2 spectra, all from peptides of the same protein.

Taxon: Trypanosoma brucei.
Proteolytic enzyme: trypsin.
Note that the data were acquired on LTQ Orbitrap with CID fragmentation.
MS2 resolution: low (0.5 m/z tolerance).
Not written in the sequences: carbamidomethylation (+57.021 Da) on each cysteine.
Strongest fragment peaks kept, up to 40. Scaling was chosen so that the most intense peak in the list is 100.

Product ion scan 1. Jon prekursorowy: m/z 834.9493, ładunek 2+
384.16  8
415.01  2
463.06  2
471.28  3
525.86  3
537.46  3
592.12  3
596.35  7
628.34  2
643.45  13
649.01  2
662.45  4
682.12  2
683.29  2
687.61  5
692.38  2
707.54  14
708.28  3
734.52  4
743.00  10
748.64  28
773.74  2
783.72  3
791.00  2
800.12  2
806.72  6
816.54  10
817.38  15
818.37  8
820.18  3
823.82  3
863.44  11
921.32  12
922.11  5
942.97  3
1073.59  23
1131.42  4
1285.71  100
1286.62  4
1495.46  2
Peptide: ALAQPDPLDPLSYLR
Match probability: 99%
Peaks accounted for: 384.16: b4 | 537.46: y9 2+ | 596.35: b6 | 643.45: y11 2+ | 707.54: y12 2+ | 743.00: y13 2+ | 748.64: y6 | 863.44: y7 | 921.32: b9 | 1073.59: y9 | 1131.42: b11 | 1285.71: y11 | 1286.62: y11 M+1

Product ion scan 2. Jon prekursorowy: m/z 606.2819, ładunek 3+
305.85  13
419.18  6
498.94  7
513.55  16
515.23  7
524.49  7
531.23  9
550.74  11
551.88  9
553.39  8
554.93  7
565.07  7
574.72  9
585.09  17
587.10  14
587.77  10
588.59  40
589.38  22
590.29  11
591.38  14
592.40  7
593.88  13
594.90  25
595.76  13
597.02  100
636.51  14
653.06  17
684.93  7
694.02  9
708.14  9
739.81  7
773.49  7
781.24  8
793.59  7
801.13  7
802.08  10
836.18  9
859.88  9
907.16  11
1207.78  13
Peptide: VDDKCAM[+15.9949]AGNEPPLQR
Match probability: 99%
Peaks accounted for: 305.85: y5 2+ | 513.55: y4 | 565.07: y10 2+ | 653.06: b12 2+ | 739.81: y6 | 802.08: y14 2+ | 859.88: y15 2+ | 1207.78: b11

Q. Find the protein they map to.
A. TFIIS N-terminal domain-containing protein (Tb07.22O10.480, Q57XM9).

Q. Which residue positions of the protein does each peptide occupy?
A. VDDKCAMAGNEPPLQR (254-269), ALAQPDPLDPLSYLR (453-467).

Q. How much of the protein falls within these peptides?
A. The peptides include 31 of the 485 residues of the protein (6%).